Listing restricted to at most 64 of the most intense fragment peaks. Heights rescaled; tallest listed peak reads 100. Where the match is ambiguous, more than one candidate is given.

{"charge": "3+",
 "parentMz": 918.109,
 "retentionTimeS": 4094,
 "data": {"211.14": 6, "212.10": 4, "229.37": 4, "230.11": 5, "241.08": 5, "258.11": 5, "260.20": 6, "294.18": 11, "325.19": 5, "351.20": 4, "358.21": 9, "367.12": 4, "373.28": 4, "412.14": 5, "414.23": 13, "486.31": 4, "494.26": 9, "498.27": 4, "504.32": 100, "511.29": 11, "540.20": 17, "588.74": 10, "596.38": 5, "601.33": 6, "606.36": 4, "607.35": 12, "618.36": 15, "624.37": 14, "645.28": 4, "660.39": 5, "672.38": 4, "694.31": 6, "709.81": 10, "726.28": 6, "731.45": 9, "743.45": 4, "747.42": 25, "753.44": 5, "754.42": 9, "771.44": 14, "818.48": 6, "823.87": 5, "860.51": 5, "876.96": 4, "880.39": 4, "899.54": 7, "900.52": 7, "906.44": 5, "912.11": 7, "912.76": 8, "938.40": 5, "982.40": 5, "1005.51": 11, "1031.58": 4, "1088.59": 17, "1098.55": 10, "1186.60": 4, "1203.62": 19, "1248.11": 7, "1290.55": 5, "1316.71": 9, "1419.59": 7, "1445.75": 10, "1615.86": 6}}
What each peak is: 260.20 is y2+ | 373.28 is y3+ | 660.39 is y6+ | 747.42 is y7+ | 860.51 is y8+ | 1031.58 is y10+ | 1088.59 is y11+ | 1203.62 is y12+ | 1316.71 is y13+ | 1445.75 is y14+ | 1615.86 is y16+ | 876.96 is y17++ | 1005.51 is y20++ | 1098.55 is y21++ | 1248.11 is y24++ | 258.11 is b2+ | 1186.60 is y12-NH3+ | 241.08 is b2-NH3+ | 540.20 is b5-NH3+ | 726.28 is b6-NH3+ | 982.40 is b9-H2O+ | 588.74 is b11-H2O++ | 1290.55 is b12-NH3+ | 645.28 is b12-H2O++ | 1419.59 is b13-NH3+ | 709.81 is b13-H2O++ | 823.87 is b15-H2O++ | 938.40 is b18-NH3++ | 230.11 is a2+ | 912.11 is parent-H2O+++
Candidates:
1) QEGNQWGAEHGIEIDGNGISSAEILK, 99%
Mods: none | Formula: C117H182N34O43 | Matched intensity: 42% | Cleavages seen: 15 of 25 | Source protein: TonB-dependent receptor (PBR_1563, D8DTX7) | Residues: 186-211 | Protein's organism: Segatella baroniae | Order not fixed by the main ion series: Q1-E2, G3-Q5, G7-E9, G11-I12, N17-G18, S21-E23, L25-K26

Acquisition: Organism: Segatella baroniae B14. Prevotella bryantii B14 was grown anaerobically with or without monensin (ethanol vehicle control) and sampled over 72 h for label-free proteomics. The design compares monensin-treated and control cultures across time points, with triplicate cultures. Experimental condition: strain: B14; material: cells; medium: M2-B. Peptides were generated by digestion with trypsin. MS2 spectra: HCD, acquired on Q Exactive HF.